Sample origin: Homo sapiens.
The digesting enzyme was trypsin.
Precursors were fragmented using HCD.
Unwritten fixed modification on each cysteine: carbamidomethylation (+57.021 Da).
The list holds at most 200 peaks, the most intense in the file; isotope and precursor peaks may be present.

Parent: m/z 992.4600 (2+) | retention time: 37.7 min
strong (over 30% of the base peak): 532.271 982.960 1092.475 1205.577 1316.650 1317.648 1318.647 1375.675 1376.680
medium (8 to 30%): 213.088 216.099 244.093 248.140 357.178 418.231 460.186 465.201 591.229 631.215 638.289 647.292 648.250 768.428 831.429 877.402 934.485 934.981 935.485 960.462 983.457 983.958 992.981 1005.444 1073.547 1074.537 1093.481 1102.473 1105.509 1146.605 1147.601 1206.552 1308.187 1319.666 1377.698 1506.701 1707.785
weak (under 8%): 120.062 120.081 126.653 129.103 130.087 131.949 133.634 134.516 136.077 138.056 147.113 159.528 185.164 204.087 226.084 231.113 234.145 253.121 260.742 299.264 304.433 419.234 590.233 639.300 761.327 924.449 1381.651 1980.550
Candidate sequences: {"QFSNMGLLSQTEDNPSSK picked at isotope +1": "highly likely, 90%"}
Modifications: none | Monoisotopic mass: 1981.9051 Da | Matched intensity: 47% | Bond coverage: 12 of 17 | Neutral mass: 1982.905 Da (M+1 peak) | Order taken from the database: Q1-F2, S3-N4, G6-L7, T11-E12, P15-S16
What each peak is:
  120.081 F immonium
  129.103 y1-H2O
  130.087 y1-NH3
  147.113 y1
  216.099 SQ internal
  234.145 y2
  248.140 a2
  418.231 y4
  419.234 y4 M+1
  460.186 b4-NH3
  532.271 y5
  590.233 b5-H2O
  591.229 b5-NH3
  647.292 y6
  648.250 b6-NH3
  761.327 b7-NH3
  877.402 y8
  960.462 b9-H2O
  982.960 prec-H2O(2+)
  983.457 prec-H2O(2+) M+1
  983.958 prec-H2O(2+) M+2
  1005.444 y9
  1092.475 y10
  1093.481 y10 M+1
  1205.577 y11
  1375.675 y13
  1376.680 y13 M+1
  1506.701 y14
  1707.785 y16